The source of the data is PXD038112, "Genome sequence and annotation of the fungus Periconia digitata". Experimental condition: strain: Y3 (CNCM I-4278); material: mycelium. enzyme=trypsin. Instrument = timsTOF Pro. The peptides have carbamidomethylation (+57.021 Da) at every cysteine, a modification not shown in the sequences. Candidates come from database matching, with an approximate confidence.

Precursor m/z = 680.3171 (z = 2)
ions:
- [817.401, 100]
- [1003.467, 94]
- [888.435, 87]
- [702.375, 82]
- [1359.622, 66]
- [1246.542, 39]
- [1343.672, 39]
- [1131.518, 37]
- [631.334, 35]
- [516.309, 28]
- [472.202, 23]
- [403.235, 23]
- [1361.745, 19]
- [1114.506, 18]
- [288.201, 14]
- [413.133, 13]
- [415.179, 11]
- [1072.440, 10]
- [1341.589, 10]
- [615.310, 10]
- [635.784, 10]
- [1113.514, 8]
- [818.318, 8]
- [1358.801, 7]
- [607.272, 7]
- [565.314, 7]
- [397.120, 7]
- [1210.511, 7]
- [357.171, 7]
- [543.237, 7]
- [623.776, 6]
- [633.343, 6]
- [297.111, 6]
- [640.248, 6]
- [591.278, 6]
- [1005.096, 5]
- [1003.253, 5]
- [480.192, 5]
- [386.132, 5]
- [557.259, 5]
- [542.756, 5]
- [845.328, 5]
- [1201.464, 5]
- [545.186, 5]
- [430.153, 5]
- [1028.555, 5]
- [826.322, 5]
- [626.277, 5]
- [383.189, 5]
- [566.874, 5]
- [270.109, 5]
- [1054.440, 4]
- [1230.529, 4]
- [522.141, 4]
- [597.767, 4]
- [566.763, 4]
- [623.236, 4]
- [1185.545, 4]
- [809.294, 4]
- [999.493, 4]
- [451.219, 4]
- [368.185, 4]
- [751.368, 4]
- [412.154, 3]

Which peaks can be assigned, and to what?
y2+ +IR 288.201
y3+ +D 403.235
y4+ +L 516.309
y5+ +D 631.334
y6+ +A 702.375
y7+ +D 817.401
y8+ +A 888.435
y9+ +D 1003.467
y10+ +Q 1131.518
y11+ +D 1246.542
y11++ 623.776
b3+ +IDQ 357.171
b4+ +D 472.202
b5+ +A 543.237
b10+ 1072.440
y10-H2O+ 1113.514
y10-NH3+ 1114.506
y10-H2O++ 557.259
b6-H2O+ 640.248
b8-H2O+ 826.322
b10-H2O+ 1054.440
p+ 1359.622
internal-DADL 415.179
internal-DQDA 430.153

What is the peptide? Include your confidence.
1. IDQDADADLDIR 0.99